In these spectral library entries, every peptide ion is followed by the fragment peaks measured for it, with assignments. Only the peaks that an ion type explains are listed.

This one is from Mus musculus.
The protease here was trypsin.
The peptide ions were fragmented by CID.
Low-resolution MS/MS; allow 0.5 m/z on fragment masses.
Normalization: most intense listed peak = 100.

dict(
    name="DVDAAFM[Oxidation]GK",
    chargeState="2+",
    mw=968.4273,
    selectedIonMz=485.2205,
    m_z=np.array([187.2, 204.2, 215.2, 330.1, 351.2, 373.2, 378.3, 401.2, 402.2, 444.3, 454.2, 472.2, 473.1, 476.3, 498.3, 499.2, 569.2, 570.2, 619.3, 620.2, 640.2, 641.2, 755.4, 756.4, 766.3, 767.3]),
    relInt=np.array([41, 4, 33, 16, 7, 3, 2, 19, 4, 2, 3, 24, 4, 7, 37, 9, 31, 9, 4, 1, 18, 7, 100, 39, 4, 1]),
    label=["a2", "y2", "b2", "b3", "y3", "a4", "y7²⁺", "b4", "b4 13C", "a5", "b5-H2O", "b5", "b5 13C", "prec-H2O²⁺", "y4", "y4 13C", "y5", "y5 13C", "b6", "b6 13C", "y6", "y6 13C", "y7", "y7 13C", "b7", "b7 13C"]
)
Confidence: very strong

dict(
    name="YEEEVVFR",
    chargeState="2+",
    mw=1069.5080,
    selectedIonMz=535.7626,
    m_z=np.array([175.2, 265.2, 293.2, 322.2, 421.4, 422.2, 520.3, 521.4, 526.8, 551.3, 649.4, 749.3, 778.4, 779.5, 907.5]),
    relInt=np.array([5, 39, 57, 29, 33, 13, 18, 5, 9, 4, 24, 4, 100, 32, 6]),
    label=["y1", "a2", "b2", "y2", "y3", "b3", "y4", "y4 13C", "prec-H2O²⁺", "b4", "y5", "b6", "y6", "y6 13C", "y7"]
)
Confidence: very strong

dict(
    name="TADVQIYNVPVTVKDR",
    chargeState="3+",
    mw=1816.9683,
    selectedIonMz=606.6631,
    m_z=np.array([288.1, 359.2, 369.1, 387.2, 388.2, 408.0, 457.4, 497.3, 514.2, 515.2, 596.1, 618.4, 628.3, 629.3, 652.7, 716.6, 766.2, 814.5, 815.5, 823.5]),
    relInt=np.array([28, 19, 5, 14, 4, 13, 4, 9, 10, 13, 44, 3, 15, 5, 64, 100, 33, 19, 8, 82]),
    label=["b3", "a4 or y6²⁺", "b4-H2O", "b4", "b4 13C", "y7²⁺", "y8²⁺", "b5-H2O", "y9²⁺", "b5", "y10²⁺", "y5", "b6", "b6 13C", "y11²⁺", "y12²⁺", "y13²⁺", "y7", "y7 13C", "y14²⁺"]
)
Confidence: very strong